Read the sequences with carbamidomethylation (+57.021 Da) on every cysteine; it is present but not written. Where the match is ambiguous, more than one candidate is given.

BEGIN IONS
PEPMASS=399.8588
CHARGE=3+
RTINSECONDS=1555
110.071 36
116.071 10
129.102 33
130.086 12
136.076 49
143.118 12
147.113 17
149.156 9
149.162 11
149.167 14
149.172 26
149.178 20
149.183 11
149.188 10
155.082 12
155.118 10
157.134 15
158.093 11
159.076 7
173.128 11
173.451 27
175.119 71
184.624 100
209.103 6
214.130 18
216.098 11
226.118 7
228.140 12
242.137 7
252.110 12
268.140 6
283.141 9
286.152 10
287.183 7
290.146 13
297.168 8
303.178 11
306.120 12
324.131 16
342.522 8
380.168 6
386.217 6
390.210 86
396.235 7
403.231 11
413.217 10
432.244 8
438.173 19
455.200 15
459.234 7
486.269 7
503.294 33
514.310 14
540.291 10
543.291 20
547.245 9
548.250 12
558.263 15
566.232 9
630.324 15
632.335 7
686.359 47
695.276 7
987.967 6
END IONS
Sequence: DAHNQELSQR
Conf.: confident, 99%
Modifications: none; Molecular formula: C47H76N18O19; Precursor mass error: +1.0 ppm; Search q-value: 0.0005; Protein: OmpA family protein (pdsO, D5REW7); Protein positions: 146-155; Observed mass: 1196.555 Da
Peak annotations:
175.12 → y1
303.18 → y2
390.21 → y3
503.29 → y4
632.34 → y5
324.13 → b3
438.17 → b4
566.23 → b5
695.28 → b6
158.09 → y1-NH3
286.15 → y2-NH3
486.27 → y4-NH3
306.12 → b3-H2O
159.08 → a2
380.17 → int. HNQ
110.07 → H immonium

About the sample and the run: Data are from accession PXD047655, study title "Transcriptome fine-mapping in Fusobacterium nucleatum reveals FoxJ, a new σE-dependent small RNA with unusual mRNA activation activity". Organism of origin: Fusobacterium nucleatum subsp. nucleatum ATCC 23726. Sample conditions: strain: ATCC 23726; material: cells; genome: NZ_CP028109.1. The digest was prepared with trypsin. Acquisition: HCD on Orbitrap Fusion.